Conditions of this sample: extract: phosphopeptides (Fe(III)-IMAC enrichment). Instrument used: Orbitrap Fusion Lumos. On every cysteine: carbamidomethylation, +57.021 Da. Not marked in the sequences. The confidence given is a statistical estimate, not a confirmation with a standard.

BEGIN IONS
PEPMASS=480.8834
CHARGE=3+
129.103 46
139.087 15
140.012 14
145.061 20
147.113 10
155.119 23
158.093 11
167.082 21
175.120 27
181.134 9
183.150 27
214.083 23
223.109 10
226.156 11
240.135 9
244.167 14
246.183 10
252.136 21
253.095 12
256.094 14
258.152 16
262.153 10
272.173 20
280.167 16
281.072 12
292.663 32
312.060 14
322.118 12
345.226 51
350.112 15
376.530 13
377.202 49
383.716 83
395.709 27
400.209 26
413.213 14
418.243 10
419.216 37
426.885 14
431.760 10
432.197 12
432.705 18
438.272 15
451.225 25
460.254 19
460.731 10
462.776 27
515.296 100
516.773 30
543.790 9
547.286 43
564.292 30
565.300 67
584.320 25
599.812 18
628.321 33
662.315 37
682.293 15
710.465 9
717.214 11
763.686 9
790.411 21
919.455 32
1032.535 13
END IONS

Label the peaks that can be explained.
y_1	175.120
y_3	345.226
y_4	460.254
y_5	547.286
y_6	662.315
y_7	790.411
y_7^2+	395.709
y_8	919.455
y_9	1032.535
y_9^2+	516.773
y_10^2+	565.300
y_10^3+	377.202
b_2	145.061
b_3	312.060
y_1-NH3	158.093
y_8-H2O^2+	451.225
y_11-H3PO4^2+	599.812
y_12-H3PO4^2+	628.321
b_3-H3PO4	214.083

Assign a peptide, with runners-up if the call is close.
SGS[Phospho]PLEKDSDGLR
Confidence: very strong, 98%